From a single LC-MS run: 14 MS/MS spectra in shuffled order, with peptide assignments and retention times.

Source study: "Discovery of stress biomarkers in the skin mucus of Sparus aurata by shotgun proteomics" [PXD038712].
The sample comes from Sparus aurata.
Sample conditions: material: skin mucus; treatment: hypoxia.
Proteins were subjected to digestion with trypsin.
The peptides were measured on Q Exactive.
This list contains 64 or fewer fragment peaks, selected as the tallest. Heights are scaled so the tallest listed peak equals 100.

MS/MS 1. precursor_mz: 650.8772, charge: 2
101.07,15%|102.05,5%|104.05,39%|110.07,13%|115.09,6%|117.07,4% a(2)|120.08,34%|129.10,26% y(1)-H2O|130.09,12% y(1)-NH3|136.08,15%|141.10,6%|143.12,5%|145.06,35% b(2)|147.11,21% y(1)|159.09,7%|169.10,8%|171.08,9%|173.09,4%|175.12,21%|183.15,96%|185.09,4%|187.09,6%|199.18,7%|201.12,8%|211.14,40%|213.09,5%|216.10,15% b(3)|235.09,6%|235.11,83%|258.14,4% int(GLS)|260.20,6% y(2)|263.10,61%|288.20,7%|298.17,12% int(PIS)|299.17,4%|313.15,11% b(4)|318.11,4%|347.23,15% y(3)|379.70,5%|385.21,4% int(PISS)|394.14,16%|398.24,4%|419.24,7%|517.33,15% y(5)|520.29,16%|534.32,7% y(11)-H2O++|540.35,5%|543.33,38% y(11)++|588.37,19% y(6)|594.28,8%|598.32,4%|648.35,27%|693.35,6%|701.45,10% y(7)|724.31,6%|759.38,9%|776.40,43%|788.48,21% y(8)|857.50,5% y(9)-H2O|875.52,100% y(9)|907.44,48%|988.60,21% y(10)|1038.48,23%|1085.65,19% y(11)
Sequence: SGAPISSLAGLSLK
Confidence: 0.99
Probably mixed in: DFMMQQTMLR/2 at m/z 650.80, with y(1) 175.12, b(2) 263.10, y(2) 288.20, b(3) 394.14, y(3) 419.24, y(4) 520.29, y(5) 648.35, y(6) 776.40, y(7) 907.44, y(8) 1038.48
RT (min): 103.5

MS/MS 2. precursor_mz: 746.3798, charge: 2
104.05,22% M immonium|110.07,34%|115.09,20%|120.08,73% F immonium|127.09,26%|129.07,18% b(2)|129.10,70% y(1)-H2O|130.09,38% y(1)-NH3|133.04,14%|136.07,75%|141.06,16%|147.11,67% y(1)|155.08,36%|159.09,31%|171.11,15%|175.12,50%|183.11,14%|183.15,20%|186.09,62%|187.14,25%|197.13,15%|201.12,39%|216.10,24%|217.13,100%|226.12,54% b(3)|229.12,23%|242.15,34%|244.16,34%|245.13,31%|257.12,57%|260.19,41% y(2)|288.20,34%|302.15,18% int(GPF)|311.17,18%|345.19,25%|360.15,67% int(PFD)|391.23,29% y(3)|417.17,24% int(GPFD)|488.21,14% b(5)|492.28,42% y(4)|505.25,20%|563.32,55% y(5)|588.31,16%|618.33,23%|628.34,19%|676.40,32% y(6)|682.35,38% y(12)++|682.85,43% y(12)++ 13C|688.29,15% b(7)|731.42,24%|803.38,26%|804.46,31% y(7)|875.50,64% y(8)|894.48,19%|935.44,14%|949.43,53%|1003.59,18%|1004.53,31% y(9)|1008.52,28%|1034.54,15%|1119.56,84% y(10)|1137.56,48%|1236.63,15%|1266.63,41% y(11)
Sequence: AGPFDEAQIATMLK
Confidence: 0.99
RT (min): 128.1

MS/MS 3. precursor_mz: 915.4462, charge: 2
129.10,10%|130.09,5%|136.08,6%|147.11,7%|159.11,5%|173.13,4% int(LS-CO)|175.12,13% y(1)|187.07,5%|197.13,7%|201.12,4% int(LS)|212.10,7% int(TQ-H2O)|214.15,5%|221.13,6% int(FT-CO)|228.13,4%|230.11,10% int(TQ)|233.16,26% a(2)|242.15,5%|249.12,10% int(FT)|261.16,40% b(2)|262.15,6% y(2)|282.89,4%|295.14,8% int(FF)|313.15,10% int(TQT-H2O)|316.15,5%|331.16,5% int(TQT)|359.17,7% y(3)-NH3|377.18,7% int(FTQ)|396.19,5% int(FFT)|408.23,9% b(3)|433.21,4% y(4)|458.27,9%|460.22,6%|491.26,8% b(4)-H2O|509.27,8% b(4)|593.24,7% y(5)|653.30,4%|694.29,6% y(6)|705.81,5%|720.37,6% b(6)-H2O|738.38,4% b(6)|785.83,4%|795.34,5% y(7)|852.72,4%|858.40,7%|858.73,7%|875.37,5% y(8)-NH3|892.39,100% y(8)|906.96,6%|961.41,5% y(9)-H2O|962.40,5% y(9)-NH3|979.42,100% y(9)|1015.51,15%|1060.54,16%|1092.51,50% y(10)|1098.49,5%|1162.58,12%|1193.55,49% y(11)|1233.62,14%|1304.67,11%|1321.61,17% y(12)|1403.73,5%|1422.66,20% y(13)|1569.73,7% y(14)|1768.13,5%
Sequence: IFFTQTLSPTTC(cam)GNSR
Confidence: 0.99
RT (min): 96.8

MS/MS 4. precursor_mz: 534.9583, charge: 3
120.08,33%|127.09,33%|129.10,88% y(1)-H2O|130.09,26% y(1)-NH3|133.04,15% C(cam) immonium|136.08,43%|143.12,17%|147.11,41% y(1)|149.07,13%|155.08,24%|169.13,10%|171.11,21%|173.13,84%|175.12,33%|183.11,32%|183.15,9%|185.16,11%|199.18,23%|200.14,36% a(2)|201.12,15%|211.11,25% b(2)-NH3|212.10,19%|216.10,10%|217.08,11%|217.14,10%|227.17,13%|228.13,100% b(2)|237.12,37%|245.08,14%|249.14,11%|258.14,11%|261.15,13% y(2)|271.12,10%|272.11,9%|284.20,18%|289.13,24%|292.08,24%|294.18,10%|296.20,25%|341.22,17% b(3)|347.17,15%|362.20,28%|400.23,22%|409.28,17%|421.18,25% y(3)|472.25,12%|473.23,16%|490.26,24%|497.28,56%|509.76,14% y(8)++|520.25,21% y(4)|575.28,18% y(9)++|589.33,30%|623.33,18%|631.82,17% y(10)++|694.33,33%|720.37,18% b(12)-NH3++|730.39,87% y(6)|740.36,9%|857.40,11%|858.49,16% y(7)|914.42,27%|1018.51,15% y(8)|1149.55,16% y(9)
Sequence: LNIIMC(cam)KPIVC(cam)NK
Confidence: 0.99
RT (min): 73.9

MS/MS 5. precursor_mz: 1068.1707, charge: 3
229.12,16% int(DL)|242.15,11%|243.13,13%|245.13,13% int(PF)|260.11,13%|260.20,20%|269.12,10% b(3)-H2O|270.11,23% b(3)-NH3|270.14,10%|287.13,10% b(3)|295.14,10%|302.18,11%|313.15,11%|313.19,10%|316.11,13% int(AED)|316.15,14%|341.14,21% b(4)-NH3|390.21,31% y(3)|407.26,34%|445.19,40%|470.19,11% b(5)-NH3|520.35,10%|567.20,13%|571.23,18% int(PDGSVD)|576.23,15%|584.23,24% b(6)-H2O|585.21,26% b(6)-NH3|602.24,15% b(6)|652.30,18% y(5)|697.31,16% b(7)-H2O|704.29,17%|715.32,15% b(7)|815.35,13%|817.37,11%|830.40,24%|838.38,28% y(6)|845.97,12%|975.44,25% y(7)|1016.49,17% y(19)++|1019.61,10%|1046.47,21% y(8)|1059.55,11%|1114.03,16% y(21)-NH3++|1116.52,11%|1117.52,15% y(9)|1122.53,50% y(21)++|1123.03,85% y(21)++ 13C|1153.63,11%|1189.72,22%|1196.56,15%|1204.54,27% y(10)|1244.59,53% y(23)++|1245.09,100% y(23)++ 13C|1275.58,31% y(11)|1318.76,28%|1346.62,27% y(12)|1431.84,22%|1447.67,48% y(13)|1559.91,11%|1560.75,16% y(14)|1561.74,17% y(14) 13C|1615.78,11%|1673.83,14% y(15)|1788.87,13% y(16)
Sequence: QGTAEDLPFPDGSVDLLTAASAAHWFDQSR
Confidence: 0.99
Probably mixed in: SDLEMQIEGLKEELIFLK/2 at m/z 1068.07, with y(2) 260.20, b(3) 316.15, y(3) 407.26, b(4) 445.19, y(4) 520.35, b(5) 576.23, b(6) 704.29, b(7) 817.37, y(8) 1019.61, b(10) 1116.52, y(10) 1189.72, y(11) 1318.76, y(12) 1431.84, b(14) 1615.78
RT (min): 146.5

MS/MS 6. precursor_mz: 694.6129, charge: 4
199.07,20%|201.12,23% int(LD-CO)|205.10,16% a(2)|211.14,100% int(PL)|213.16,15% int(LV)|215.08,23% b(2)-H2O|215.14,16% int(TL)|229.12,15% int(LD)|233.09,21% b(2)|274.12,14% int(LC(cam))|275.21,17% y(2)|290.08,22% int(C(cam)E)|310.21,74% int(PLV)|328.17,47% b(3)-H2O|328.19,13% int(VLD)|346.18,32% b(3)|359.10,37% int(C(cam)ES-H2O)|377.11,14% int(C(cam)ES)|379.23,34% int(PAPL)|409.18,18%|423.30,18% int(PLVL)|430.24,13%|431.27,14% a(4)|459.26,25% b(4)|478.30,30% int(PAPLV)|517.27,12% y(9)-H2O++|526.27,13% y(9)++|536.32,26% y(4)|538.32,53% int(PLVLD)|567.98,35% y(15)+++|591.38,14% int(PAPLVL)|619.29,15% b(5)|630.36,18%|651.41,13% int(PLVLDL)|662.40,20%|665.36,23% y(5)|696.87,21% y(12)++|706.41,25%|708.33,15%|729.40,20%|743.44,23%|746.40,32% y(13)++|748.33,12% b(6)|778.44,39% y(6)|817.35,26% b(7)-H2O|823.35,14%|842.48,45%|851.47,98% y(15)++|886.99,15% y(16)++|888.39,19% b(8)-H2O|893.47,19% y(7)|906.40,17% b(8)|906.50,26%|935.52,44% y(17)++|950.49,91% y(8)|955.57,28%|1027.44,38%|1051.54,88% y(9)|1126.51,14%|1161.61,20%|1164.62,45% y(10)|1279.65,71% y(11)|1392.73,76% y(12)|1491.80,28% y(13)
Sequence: MTLLC(cam)ESAPAPLVLDLTGDLENFKK
Confidence: 0.99
RT (min): 146.1

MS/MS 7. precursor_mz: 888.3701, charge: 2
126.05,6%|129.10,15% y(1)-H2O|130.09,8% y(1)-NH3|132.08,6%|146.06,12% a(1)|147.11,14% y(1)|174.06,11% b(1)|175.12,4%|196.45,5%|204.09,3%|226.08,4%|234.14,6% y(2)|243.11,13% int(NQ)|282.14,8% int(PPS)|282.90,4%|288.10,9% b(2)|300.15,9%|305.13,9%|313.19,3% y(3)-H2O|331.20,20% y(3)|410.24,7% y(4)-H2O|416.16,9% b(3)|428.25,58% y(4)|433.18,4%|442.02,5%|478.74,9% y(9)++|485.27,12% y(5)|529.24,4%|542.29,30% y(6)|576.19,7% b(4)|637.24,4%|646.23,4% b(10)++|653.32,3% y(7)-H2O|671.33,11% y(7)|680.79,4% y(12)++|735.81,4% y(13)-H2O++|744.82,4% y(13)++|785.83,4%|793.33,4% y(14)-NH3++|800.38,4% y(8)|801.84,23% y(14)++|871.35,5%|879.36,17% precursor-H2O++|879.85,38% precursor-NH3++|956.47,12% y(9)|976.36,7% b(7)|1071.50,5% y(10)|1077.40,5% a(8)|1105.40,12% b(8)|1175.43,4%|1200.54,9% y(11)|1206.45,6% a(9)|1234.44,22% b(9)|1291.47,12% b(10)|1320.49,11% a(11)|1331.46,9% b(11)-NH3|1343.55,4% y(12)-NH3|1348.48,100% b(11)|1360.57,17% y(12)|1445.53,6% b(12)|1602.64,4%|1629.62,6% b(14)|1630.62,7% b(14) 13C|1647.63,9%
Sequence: (ac)-MNQC(cam)EDREEGGPPSK
Confidence: 0.99
RT (min): 27.7

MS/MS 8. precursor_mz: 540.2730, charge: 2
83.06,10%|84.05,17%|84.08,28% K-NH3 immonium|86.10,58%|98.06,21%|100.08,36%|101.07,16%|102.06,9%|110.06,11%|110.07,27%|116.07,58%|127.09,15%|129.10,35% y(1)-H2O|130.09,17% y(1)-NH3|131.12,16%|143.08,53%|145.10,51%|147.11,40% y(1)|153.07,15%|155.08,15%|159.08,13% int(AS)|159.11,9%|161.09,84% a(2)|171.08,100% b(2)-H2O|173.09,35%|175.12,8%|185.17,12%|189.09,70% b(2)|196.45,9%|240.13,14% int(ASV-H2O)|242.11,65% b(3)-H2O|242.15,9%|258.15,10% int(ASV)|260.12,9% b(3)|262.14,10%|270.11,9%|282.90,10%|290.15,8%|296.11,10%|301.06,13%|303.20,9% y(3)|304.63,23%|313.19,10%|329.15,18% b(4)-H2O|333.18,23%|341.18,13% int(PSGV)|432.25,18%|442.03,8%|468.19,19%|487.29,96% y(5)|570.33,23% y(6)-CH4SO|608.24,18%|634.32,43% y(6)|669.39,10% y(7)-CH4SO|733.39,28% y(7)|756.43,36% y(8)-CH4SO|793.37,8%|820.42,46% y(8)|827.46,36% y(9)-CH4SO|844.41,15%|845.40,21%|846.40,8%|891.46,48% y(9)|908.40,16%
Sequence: STASVM(ox)PSGVK
Confidence: 0.99
Probably mixed in: ATDDM(ox)VVADK/2 at m/z 540.75, with b(2) 173.09, y(2) 262.14, y(3) 333.18, y(4) 432.25, y(7) 793.37, y(8) 908.40
RT (min): 20.0

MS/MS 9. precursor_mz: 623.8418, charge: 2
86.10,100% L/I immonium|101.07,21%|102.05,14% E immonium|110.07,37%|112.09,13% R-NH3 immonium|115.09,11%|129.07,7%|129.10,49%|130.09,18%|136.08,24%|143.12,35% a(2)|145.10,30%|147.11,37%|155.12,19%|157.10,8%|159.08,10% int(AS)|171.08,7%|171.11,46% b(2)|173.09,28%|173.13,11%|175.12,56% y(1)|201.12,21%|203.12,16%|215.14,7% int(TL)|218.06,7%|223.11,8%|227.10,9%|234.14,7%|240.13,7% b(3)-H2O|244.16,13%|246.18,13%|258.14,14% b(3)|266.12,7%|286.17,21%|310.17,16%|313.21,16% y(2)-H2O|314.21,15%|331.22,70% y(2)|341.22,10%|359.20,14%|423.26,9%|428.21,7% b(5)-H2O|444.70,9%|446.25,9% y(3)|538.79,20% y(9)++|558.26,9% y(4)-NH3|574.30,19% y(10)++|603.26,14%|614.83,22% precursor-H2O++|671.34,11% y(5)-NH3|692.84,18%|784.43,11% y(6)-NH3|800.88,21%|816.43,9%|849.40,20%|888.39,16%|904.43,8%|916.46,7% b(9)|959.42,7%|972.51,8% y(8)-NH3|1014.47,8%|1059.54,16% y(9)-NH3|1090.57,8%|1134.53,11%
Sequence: VASSTLLEDRR
Confidence: 0.99
RT (min): 27.9

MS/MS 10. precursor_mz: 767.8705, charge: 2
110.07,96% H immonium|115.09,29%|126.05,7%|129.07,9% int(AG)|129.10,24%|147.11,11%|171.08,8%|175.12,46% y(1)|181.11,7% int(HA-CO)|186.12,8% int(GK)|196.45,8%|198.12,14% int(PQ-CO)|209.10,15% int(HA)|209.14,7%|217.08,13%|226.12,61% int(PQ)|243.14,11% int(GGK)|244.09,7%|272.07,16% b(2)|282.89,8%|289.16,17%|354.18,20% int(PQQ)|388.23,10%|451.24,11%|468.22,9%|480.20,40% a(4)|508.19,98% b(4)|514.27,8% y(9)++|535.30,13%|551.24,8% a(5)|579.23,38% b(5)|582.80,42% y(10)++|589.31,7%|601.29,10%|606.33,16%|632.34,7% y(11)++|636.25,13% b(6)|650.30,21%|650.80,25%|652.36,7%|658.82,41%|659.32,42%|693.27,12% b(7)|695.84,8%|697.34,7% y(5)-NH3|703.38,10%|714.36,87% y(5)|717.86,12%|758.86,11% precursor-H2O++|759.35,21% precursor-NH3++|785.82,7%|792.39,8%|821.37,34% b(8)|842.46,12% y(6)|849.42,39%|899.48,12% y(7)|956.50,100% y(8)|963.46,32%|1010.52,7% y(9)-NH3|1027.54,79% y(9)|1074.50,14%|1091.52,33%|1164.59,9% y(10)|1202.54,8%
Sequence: (pyro)-QC(cam)VHAGGKPQQWR
Confidence: 0.99
RT (min): 35.3

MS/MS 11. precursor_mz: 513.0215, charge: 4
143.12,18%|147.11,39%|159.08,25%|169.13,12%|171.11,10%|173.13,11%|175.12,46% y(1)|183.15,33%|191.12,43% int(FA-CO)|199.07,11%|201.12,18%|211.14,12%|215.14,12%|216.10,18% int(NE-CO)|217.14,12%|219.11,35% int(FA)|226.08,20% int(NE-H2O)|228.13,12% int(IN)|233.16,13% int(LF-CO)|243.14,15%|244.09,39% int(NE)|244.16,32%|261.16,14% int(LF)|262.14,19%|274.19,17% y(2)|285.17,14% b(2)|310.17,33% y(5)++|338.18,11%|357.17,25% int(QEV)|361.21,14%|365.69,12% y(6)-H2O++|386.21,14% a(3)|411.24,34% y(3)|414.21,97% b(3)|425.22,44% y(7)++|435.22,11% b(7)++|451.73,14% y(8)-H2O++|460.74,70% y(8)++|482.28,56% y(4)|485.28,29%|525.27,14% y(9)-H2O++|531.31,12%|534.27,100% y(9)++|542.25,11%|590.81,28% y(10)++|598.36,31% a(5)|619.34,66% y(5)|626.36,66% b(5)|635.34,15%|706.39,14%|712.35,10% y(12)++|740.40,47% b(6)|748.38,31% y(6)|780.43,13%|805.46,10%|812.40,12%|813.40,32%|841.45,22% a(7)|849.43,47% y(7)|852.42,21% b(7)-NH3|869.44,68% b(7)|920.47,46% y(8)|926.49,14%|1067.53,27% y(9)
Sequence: RQEVINELFATEHAHVR
Confidence: 0.99
RT (min): 92.4

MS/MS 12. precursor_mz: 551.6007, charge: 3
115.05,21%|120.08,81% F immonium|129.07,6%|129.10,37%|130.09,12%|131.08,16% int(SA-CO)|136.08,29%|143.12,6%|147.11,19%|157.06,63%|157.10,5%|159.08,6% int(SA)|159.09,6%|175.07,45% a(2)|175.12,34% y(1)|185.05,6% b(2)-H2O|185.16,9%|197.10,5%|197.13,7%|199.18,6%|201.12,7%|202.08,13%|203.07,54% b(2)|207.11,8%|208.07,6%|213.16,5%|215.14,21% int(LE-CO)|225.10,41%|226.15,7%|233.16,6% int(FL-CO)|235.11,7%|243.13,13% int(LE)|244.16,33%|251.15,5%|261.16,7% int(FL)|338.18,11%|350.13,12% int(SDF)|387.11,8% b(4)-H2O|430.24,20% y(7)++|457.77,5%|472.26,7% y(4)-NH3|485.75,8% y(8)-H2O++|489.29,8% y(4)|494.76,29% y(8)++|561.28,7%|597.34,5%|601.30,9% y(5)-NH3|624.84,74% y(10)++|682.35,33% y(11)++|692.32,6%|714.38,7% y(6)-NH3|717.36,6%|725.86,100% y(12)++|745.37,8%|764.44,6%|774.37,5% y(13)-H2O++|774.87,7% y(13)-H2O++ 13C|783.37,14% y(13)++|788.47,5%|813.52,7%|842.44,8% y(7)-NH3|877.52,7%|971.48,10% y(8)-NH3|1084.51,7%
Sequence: SDSDFLEQLESARR
Confidence: 0.99
Probably mixed in: SHILM(ox)FLPK/2 at m/z 551.31, with y(1) 147.11, b(2) 225.10, y(2) 244.16, b(3) 338.18, b(6) 745.37, y(6) 764.44, y(7) 877.52
RT (min): 98.0

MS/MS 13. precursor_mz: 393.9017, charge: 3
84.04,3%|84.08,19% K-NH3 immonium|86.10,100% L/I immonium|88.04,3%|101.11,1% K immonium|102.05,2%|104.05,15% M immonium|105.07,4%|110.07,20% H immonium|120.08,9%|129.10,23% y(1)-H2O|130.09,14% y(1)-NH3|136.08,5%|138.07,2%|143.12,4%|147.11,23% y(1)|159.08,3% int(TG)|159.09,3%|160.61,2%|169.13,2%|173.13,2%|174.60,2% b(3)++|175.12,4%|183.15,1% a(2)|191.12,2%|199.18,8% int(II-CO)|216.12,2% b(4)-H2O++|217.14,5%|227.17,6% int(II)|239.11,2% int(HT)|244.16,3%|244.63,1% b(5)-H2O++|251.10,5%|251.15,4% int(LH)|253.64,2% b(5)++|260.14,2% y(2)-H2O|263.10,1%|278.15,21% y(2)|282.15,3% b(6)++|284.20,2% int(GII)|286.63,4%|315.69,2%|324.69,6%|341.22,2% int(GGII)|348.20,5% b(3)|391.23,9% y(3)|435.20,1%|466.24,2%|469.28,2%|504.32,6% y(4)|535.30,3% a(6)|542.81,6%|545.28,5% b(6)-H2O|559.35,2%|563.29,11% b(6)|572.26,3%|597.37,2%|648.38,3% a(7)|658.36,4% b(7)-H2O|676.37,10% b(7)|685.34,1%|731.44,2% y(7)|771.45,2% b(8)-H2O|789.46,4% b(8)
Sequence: PLHTGGIIIMK
Confidence: 0.90
Other candidates: THLPVQFIPK - 0.05
The evidence is split between these peptides.
RT (min): 75.6

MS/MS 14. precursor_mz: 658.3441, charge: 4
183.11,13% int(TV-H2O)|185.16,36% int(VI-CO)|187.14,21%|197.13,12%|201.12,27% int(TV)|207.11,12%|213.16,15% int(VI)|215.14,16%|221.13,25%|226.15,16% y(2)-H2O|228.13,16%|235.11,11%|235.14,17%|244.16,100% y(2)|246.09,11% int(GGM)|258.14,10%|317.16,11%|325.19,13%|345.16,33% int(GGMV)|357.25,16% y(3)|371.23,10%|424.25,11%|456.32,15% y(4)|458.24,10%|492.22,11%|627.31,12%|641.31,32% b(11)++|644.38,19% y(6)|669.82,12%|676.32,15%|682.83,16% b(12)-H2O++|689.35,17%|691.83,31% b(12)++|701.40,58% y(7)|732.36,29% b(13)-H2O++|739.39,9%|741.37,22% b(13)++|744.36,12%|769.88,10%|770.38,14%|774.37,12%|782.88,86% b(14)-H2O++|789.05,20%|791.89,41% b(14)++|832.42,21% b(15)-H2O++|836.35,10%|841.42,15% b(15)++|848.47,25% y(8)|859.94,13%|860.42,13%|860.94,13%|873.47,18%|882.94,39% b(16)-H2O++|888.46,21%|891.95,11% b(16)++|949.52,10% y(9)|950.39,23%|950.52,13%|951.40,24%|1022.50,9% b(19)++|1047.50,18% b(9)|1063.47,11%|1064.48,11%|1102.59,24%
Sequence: C(cam)TYRPIQAGPHTVTVTFGGMVIPK
Confidence: 0.99
RT (min): 127.8